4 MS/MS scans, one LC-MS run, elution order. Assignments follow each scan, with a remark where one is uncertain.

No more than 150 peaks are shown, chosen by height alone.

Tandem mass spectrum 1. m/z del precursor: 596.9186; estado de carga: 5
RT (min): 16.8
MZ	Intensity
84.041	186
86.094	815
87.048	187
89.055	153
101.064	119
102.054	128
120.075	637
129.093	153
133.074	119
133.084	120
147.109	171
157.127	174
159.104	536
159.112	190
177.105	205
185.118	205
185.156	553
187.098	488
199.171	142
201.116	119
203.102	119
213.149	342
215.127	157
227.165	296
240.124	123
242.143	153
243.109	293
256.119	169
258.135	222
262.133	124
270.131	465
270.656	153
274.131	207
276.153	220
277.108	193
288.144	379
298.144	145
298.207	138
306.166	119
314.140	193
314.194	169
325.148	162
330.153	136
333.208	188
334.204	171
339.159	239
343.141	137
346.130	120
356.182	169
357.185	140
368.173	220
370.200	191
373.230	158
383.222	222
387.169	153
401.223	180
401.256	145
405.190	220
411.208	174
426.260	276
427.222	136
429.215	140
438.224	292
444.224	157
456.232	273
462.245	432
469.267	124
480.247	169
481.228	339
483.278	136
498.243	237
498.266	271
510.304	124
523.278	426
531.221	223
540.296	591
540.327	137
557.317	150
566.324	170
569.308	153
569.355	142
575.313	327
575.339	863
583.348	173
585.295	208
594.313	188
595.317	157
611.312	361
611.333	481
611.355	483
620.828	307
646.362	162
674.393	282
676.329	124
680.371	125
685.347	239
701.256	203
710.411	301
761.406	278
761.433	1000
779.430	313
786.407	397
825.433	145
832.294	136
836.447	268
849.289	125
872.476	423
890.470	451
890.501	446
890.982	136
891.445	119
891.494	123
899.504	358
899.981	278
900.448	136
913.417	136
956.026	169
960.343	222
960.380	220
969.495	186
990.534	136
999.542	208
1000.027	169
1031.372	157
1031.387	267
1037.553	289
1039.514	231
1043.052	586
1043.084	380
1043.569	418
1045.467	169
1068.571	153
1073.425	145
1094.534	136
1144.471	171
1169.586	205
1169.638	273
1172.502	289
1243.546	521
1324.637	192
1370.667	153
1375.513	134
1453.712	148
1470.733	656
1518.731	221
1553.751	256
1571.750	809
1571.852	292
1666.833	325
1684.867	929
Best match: IALQNAVSVSSLLLTTEATVH(+57.02)EIKEEK
Probability correct: 0.40
Alternatives: IALQNAVSVSSLLLTTEATVHEIK(+57.02)EEK (confidence 0.15); IALQNAVSVSSLLLTTEATVHE(+57.02)IKEEK (confidence 0.10)
Annotation for the leading candidate:
| m/z | ion |
|---|---|
| 86.094 | imm. L/I |
| 102.054 | imm. E |
| 203.102 | y3++ |
| 276.153 | y2 |
| 298.207 | b3 |
| 405.190 | y3 |
| 523.278 | b5-NH3 |
| 594.313 | b6-NH3 |
| 611.355 | b6 |
| 620.828 | y10++ |
| 646.362 | y5 |
| 685.347 | y11++ |
| 710.411 | b7 |
| 779.430 | b8-H2O |
| 786.407 | y13++ |
| 890.470 | y15-H2O++ |
| 956.026 | y16++ |
| 969.495 | y7 |
| 990.534 | y17-H2O++ |
| 999.542 | y17++ |
| 1043.052 | y18++ |
| 1068.571 | y8 |
| 1169.638 | y9 |
| 1453.712 | y12-NH3 |
| 1470.733 | y12 |
| 1553.751 | y13-H2O |
| 1666.833 | y14-H2O |
| 1684.867 | y14 |

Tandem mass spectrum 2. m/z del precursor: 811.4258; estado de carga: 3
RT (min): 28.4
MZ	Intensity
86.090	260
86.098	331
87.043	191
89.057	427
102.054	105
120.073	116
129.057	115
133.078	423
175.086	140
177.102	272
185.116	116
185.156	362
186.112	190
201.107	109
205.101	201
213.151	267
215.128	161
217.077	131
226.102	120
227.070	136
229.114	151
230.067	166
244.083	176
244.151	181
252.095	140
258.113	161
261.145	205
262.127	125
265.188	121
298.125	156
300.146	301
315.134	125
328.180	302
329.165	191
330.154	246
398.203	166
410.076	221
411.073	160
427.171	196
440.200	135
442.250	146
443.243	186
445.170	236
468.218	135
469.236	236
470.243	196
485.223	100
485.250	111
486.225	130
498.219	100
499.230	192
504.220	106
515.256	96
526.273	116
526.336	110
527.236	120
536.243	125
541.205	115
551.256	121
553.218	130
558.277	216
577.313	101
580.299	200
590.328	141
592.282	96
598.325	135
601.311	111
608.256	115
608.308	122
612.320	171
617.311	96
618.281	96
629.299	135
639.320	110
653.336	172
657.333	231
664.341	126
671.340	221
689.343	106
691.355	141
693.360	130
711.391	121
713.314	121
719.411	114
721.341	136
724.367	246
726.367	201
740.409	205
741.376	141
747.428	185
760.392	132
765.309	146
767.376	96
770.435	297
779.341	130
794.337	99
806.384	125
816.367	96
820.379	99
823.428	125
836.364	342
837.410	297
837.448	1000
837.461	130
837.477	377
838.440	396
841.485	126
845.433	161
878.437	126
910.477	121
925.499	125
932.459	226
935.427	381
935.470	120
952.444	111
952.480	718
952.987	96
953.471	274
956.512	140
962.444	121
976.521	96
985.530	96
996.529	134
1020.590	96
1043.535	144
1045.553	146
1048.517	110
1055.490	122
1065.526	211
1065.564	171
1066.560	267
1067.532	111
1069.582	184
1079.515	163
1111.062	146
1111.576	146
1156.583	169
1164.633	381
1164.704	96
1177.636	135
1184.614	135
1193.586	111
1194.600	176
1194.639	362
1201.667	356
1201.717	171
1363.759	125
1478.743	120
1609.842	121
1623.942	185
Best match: IVDLSEIIAN(+0.98)AQVIDPSALAHNK
Probability correct: 0.60
Annotation:
| m/z | ion |
|---|---|
| 86.098 | imm. L/I |
| 102.054 | imm. E |
| 657.333 | b6 |
| 740.409 | y7 |
| 770.435 | b7 |
| 823.428 | y16-NH3++ |
| 837.461 | y8 |
| 935.470 | y9-NH3 |
| 952.480 | y9 |
| 996.529 | y19++ |
| 1065.564 | y10 |
| 1069.582 | b10 |
| 1164.633 | y11 |
| 1363.759 | y13 |
| 1478.743 | y14 |

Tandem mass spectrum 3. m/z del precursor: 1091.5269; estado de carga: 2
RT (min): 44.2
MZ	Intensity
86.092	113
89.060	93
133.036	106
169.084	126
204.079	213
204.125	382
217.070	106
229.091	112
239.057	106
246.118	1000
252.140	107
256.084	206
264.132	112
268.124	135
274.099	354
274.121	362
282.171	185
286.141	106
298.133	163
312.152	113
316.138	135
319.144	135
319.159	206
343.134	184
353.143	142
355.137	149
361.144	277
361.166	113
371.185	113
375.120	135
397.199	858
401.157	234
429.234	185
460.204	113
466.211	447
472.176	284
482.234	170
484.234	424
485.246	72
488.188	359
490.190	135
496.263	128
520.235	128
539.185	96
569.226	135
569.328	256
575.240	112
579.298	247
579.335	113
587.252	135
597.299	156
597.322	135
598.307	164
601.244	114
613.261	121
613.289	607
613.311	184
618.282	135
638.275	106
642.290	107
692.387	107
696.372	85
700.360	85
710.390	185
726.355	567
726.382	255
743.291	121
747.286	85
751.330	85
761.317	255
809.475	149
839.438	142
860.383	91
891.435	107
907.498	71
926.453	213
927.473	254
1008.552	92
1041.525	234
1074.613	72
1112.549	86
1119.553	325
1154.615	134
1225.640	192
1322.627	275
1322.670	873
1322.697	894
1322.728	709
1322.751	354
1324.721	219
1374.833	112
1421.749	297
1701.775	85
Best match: unidentified

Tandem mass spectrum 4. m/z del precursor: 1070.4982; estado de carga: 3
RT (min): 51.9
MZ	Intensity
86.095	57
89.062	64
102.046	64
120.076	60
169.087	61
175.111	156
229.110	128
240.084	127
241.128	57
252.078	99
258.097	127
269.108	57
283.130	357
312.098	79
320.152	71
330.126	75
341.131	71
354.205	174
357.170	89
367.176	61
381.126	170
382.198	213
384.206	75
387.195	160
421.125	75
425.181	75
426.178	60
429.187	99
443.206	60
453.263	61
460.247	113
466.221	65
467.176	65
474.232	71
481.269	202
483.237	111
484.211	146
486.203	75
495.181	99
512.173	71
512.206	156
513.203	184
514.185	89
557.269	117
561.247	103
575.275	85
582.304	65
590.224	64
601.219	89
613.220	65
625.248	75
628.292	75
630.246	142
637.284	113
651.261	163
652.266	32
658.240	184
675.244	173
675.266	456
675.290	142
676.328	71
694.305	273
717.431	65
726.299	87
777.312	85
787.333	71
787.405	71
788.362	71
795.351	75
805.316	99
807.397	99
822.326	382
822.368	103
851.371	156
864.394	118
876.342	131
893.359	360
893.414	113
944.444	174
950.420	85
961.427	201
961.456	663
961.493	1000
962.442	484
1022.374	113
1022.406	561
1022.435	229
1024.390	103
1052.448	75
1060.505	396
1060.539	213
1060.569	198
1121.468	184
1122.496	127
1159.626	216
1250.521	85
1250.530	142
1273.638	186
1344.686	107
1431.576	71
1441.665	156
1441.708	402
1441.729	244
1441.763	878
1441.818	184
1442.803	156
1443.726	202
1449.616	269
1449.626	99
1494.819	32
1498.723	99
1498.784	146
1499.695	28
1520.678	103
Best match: (+57.02)-NPENYFAEVEQAAFTPANVVPGIGYSPDR
Probability correct: 0.65
Alternatives: NPE(+57.02)NYFAEVEQAAFTPANVVPGIGYSPDR (confidence 0.10)
Annotation for the leading candidate:
| m/z | ion |
|---|---|
| 86.095 | imm. L/I |
| 229.110 | y4-NH3++ |
| 241.128 | a2 |
| 387.195 | y3 |
| 425.181 | internal NYF |
| 474.232 | y4 |
| 484.211 | a4 |
| 495.181 | b4-NH3 |
| 512.206 | b4 |
| 575.275 | internal PGIGYS |
| 637.284 | y5 |
| 658.240 | b5-NH3 |
| 675.266 | b5 |
| 694.305 | y6 |
| 805.316 | b6-NH3 |
| 807.397 | y7 |
| 822.326 | b6 |
| 876.342 | b7-NH3 |
| 893.359 | b7 |
| 944.444 | y9-NH3 |
| 961.456 | y9 |
| 1022.435 | b8 |
| 1060.539 | y10 |
| 1121.468 | b9 |
| 1159.626 | y11 |
| 1250.530 | b10 |
| 1273.638 | y12 |
| 1344.686 | y13 |
| 1441.729 | y14 |
| 1449.626 | b12 |
| 1520.678 | b13 |

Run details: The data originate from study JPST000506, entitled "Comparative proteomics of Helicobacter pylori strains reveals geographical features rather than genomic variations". Experimental condition: organism: Helicobacter pylori. The digestion used trypsin.